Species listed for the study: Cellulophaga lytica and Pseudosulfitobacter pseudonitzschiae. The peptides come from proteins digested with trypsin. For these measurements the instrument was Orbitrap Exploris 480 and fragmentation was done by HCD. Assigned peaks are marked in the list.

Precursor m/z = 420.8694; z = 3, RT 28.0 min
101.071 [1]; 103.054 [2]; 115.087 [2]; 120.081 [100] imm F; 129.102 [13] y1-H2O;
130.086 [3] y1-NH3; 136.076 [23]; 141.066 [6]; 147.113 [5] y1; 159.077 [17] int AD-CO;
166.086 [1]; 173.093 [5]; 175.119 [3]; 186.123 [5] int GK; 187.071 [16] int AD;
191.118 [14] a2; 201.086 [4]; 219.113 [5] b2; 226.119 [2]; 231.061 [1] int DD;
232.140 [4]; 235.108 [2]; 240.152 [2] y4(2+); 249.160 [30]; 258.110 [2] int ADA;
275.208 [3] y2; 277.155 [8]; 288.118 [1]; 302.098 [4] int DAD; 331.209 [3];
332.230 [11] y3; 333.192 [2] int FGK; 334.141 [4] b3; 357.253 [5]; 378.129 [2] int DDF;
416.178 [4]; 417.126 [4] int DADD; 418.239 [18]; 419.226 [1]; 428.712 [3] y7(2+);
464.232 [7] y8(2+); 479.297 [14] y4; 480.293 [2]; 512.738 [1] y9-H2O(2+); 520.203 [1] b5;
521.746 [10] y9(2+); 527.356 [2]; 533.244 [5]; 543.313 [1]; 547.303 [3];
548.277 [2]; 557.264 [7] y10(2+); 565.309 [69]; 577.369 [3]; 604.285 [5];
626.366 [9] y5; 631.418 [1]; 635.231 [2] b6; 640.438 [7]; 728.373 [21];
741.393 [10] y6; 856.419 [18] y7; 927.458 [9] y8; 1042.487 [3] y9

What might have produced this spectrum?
{"FADADDFFGKK": "99%"}

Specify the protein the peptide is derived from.
Lipoprotein (Celly_1567, F0R9Q9, Cellulophaga lytica), residues 135 to 145.

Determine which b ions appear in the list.
b2, b3, b5 and b6.

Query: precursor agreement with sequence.
theoretical_mz=420.8680; error=+3.3 ppm.